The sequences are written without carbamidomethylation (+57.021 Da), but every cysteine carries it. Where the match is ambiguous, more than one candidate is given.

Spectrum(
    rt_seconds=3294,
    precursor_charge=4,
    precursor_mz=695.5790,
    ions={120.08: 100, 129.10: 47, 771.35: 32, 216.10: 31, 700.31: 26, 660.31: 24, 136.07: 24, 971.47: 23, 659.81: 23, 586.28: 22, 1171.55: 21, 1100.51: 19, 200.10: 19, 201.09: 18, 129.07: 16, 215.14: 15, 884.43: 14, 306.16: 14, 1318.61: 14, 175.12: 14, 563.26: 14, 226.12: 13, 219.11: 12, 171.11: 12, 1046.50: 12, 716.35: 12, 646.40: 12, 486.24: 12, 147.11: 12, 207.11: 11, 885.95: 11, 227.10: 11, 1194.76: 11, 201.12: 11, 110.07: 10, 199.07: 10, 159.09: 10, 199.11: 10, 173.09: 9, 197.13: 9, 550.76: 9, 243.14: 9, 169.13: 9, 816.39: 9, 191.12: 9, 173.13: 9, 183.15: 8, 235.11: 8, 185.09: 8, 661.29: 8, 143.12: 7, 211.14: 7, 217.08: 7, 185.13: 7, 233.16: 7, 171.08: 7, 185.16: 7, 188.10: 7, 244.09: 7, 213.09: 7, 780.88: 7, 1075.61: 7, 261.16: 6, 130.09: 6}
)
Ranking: {"TNETNKPESFAELFAESLAHQEMR": "99%"}
Molecular formula: C119H183N33O42S; Calculated mass: 2778.2919 Da; Mass error: -1.8 ppm; Explained intensity: 66%; Cleavages seen: 14 of 23; Residues whose order the peaks leave open: T1-N2, E3-F10, Q21-E22
Peak assignments: 110.07 immonium H, 120.08 immonium F, 173.09 AE-CO internal, 173.13 SL-CO internal, 175.12 y1, 185.13 LA internal, 188.10 a2, 191.12 FA-CO internal, 199.07 b2-NH3, 199.11 PE-CO internal, 201.09 AE internal, 201.12 SL internal, 207.11 SF-CO internal, 216.10 b2, 217.08 ES internal, 219.11 FA internal, 227.10 PE internal, 233.16 LF-CO internal, 235.11 SF internal, 244.09 NE internal, 261.16 LF internal, 306.16 y2, 486.24 y8²⁺, 550.76 y9²⁺, 563.26 y4, 586.28 y10²⁺, 659.81 y11²⁺, 660.31 y11²⁺+i, 700.31 y5, 716.35 y12²⁺, 771.35 y6, 780.88 y13²⁺, 816.39 y14²⁺, 884.43 y7, 971.47 y8, 1100.51 y9, 1171.55 y10, 1318.61 y11

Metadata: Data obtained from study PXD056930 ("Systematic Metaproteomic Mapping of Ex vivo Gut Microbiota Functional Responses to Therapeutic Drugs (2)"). Recorded for this sample: organism: human gut metagenome; material: feces (ex vivo cultured gut microbiota). The digest was prepared with trypsin. Instrument used: Orbitrap Exploris 480. Fragmentation used: HCD.